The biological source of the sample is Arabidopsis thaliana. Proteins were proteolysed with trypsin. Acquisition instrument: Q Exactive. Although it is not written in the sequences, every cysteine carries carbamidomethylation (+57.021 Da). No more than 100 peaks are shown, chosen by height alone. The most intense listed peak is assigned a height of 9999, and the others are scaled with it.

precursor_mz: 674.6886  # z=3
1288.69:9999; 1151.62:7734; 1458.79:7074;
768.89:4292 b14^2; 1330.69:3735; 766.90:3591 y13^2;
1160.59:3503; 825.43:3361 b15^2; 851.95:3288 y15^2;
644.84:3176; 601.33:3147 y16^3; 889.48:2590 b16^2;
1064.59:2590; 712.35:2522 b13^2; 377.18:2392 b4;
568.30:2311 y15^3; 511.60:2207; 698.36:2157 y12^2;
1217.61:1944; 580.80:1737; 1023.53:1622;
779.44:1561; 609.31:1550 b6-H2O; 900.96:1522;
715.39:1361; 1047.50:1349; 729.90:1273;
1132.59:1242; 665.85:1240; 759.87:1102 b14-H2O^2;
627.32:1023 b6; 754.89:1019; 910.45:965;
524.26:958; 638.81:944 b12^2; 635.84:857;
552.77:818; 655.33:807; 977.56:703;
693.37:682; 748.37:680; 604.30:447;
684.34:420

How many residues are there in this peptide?
Residue count: 18.

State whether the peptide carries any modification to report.
No, nothing to report.

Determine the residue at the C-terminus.
Glutamate, written E.

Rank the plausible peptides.
#1 GYVGIHSSGFRDFLLKPE 99%